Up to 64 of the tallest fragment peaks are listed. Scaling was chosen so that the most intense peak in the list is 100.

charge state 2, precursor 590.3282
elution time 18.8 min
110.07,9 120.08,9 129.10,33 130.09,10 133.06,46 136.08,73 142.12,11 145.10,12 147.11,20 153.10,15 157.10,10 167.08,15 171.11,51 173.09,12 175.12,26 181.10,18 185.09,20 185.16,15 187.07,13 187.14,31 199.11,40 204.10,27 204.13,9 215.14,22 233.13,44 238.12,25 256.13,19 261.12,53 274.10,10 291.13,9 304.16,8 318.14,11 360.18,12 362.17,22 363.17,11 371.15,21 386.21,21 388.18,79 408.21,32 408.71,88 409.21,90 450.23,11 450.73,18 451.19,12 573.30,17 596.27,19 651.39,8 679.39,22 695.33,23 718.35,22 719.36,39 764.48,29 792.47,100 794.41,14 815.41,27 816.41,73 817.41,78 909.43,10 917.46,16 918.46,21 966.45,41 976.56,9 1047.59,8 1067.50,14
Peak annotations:
y1 133.06
y2 204.10
y3 291.13
y4 388.18
b2 173.09
b4 386.21
b7 679.39
b8 792.47
b10 976.56
b11 1047.59
y2-NH3 187.07
y3-NH3 274.10
y4-NH3 371.15
a2 145.10
a7 651.39
a8 764.48
PSA-H2O internal 238.12
PSA internal 256.13
Leading candidate: TAGRPPVLPSAN
ID confidence: 0.99
PTMs: none
Elemental formula: C51H86N16O16
Matched intensity: 27%
Cleavages seen: 7 of 11
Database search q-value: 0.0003
Measured neutral mass: 1178.642 Da
Peptide ends: one end was not made by the enzyme
Residues whose order the peaks leave open: T1-A2, G3-R4, P5-V7

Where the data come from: The sample is from Arabidopsis thaliana. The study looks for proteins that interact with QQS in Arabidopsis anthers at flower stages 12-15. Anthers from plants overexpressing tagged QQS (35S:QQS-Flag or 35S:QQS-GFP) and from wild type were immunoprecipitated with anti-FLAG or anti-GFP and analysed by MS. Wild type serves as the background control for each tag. Sample conditions: material: anthers; time: flower stage 12-15; genotype: wild type; extract: anti-FLAG immunoprecipitation. Peptides were produced with trypsin as the protease. Fragmentation was carried out by HCD, with LTQ as the instrument.